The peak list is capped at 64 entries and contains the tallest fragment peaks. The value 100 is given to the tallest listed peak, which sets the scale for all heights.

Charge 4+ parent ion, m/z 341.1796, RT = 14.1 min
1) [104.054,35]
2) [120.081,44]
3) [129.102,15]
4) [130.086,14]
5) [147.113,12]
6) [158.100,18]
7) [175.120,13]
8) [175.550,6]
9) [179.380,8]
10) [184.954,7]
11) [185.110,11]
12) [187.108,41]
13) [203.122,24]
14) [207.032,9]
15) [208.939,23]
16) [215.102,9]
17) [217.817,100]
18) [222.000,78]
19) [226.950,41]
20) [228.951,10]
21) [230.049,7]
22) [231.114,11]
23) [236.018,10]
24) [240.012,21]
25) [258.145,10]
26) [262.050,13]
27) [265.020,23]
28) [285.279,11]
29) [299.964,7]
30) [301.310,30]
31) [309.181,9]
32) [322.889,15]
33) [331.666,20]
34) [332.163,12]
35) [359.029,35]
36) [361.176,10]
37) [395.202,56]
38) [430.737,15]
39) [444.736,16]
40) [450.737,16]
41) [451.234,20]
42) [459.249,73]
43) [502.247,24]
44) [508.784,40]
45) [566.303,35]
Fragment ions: 147.113 is y1, 430.737 is y7++, 459.249 is y8++, 508.784 is y9++, 566.303 is y10++, 231.114 is b2, 129.102 is y1-H2O, 130.086 is y1-NH3, 450.737 is y8-NH3++, 203.122 is a2, 104.054 is imm. M
Suggested sequence: MVDVGGQRSERK - 90%
Mods: none | Formula: C54H96N20O19S | Theoretical neutral mass: 1360.6881 Da

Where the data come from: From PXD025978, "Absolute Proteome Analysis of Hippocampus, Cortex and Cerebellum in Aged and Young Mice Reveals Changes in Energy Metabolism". The sample under study is from Mus musculus. Conditions of this sample: strain: C57BL/10J; extract: SDS lysate, MED FASP LysC and trypsin digest. Proteolysis: trypsin. Setup: Q Exactive HF, HCD.